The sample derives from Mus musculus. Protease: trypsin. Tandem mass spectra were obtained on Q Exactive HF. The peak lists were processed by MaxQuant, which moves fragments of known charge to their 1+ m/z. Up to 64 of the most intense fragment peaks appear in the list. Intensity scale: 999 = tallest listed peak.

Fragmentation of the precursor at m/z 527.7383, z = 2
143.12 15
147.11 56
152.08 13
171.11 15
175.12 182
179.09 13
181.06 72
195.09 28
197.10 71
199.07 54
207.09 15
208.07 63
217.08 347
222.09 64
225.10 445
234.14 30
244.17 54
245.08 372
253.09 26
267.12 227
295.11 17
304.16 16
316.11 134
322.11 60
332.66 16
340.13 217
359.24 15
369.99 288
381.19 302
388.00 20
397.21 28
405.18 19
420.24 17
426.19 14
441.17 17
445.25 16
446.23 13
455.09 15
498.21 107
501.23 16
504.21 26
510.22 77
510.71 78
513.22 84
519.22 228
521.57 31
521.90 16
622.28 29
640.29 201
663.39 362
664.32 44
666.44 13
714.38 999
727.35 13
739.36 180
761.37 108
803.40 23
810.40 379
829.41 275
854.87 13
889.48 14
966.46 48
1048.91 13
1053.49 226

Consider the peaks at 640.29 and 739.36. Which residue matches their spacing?
The match is valine (V): gap 99.07, residue mass 99.07.

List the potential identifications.
DEAVENYSK
Confidence in the match: near certain
Also possible: none

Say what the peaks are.
147.11 = y1; 234.14 = y2; 397.21 = y3; 640.29 = y5; 739.36 = y6; 810.40 = y7; 245.08 = b2; 316.11 = b3; 622.28 = y5-H2O; 217.08 = a2

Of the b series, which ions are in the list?
b2 and b3.

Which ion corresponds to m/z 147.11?
m/z 147.11 is assigned as y1, that is, the last residue (K), charge 1+.

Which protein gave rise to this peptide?
Spermatid perinuclear RNA-binding protein (Strbp, Q91WM1), residues 67 to 75.